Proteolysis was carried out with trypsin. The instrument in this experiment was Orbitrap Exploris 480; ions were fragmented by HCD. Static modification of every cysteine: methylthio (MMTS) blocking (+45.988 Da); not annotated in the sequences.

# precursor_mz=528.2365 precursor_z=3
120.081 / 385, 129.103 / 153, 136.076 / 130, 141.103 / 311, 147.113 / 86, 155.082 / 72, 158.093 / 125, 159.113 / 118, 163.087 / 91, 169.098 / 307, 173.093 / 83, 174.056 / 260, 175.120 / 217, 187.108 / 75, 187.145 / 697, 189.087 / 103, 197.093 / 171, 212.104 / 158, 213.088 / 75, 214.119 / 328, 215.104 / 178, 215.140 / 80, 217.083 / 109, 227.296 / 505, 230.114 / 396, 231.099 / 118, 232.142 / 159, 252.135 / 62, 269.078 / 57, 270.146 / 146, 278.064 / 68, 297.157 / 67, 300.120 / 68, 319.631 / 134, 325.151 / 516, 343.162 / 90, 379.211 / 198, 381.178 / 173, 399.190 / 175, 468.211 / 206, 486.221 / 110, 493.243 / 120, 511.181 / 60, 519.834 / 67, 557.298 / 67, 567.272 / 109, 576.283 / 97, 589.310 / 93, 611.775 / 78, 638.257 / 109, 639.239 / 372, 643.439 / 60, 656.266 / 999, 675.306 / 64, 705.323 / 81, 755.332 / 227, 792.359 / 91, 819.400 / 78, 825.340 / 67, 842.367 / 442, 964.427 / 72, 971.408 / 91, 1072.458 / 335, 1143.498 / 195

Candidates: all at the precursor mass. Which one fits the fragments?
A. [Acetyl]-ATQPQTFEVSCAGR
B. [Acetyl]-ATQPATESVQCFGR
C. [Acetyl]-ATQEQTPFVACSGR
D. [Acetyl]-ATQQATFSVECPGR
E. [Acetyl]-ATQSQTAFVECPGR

Option: B; peptide: [Acetyl]-ATQPATESVQCFGR. Matched b and y ions stand at 5 for A, 11 for B, 4 for C, 4 for D and 4 for E.

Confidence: 99%
Ions assigned: 120.081 Imm-F, 141.103 internal PA-CO, 155.082 internal AT-H2O, 158.093 y1-NH3, 169.098 internal PA, 173.093 internal AT, 175.120 y1, 187.108 a2, 189.087 internal ES-CO, 197.093 b2-H2O, 212.104 internal TQ-H2O, 213.088 internal TE-H2O, 215.104 b2, 217.083 internal ES, 230.114 internal TQ, 231.099 internal TE, 232.142 y2, 252.135 internal PAT-H2O, 270.146 internal PAT, 278.064 internal QC, 297.157 internal QPA, 325.151 b3-H2O, 343.162 b3, 379.211 y3, 399.190 internal PATE, 486.221 internal PATES, 493.243 b5-H2O, 511.181 y4-NH3, 611.775 y11-H2O(2+), 639.239 y5-NH3, 656.266 y5, 755.332 y6, 825.340 y7-NH3, 842.367 y7, 971.408 y8, 1072.458 y9, 1143.498 y10